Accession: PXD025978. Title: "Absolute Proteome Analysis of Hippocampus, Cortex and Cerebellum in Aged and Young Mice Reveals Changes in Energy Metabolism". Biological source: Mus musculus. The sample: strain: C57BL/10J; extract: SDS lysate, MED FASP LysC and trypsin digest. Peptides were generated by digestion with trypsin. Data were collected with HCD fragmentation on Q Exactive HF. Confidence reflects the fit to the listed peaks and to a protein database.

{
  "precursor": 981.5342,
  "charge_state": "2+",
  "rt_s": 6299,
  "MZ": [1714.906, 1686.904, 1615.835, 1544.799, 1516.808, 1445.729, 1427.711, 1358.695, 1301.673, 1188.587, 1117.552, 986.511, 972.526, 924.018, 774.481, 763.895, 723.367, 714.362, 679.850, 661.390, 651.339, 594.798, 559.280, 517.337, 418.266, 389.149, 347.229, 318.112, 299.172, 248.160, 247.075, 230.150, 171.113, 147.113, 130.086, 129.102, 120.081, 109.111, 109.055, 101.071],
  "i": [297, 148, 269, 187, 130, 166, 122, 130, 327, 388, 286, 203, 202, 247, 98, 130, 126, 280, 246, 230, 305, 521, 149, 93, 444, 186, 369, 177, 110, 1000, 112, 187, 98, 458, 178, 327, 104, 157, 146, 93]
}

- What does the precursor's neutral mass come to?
  1961.054 Da, from (m/z − 1.00728) × 2.

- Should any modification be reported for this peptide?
  None.

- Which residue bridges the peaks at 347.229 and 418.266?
  The peaks are 71.037 apart, matching alanine (A) with residue mass 71.037.

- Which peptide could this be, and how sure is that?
  DMAAVQRTLMALGSVAVTK
How sure: secure, 99%

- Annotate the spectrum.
  147.113 = y1, 248.160 = y2, 347.229 = y3, 418.266 = y4, 517.337 = y5, 661.390 = y7, 774.481 = y8, 924.018 = y18++, 247.075 = b2, 318.112 = b3, 389.149 = b4, 986.511 = b9, 1117.552 = b10, 559.280 = b10++, 1188.587 = b11, 594.798 = b11++, 1301.673 = b12, 651.339 = b12++, 1358.695 = b13, 679.850 = b13++, 1445.729 = b14, 723.367 = b14++, 1544.799 = b15, 1615.835 = b16, 1714.906 = b17, 129.102 = y1-H2O, 130.086 = y1-NH3, 230.150 = y2-H2O, 1427.711 = b14-H2O, 714.362 = b14-H2O++, 763.895 = b15-H2O++, 1516.808 = a15, 1686.904 = a17, 972.526 = precursor-H2O++, 171.113 = internal-AV, 299.172 = internal-AVQ, 101.071 = Q immonium

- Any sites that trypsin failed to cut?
  n = 1; after R7.

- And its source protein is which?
  Transgelin-3 (Tagln3, Q9R1Q8), residues 121 to 139.

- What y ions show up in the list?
  y1, y2, y3, y4, y5, y7, y8 and y18.